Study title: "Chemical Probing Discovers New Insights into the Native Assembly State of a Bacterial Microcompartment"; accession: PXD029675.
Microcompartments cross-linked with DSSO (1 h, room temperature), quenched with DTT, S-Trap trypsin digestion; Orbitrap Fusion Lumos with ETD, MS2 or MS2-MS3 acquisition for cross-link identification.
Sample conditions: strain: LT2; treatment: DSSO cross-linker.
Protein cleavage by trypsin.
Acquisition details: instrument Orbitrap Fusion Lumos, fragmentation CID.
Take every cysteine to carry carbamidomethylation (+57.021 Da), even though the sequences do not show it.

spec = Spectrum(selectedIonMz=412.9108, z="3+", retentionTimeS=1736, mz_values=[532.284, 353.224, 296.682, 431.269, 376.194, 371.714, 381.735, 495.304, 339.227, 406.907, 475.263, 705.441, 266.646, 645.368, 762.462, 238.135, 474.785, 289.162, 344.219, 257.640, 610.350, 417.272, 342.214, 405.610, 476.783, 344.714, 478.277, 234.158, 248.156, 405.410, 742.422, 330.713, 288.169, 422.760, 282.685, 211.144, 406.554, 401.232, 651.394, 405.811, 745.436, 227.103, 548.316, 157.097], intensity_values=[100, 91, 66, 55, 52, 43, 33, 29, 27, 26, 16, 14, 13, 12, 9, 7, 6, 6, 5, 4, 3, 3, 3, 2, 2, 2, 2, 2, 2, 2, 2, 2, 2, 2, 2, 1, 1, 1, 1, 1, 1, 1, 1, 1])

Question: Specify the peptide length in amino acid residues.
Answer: Residue count: 11.

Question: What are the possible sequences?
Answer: QRPIPLGVSNR (confident)

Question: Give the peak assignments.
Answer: GV internal 157.10; PI internal 211.14; y4++ 238.14; b4++ 248.16; y5-H2O++ 257.64; y5++ 266.65; b5-NH3++ 288.17; y2 289.16; b5++ 296.68; b6-H2O++ 344.22; b6-NH3++ 344.71; b6++ 353.22; y7++ 371.71; y3 376.19; b7++ 381.74; precursor-H2O+++ 406.91; b8-NH3++ 422.76; b8++ 431.27; b9++ 474.79; y4 475.26; y9++ 476.78; b4-NH3 478.28; b4 495.30; y5 532.28; y6 645.37; b6 705.44; y7 742.42; b7-NH3 745.44; b7 762.46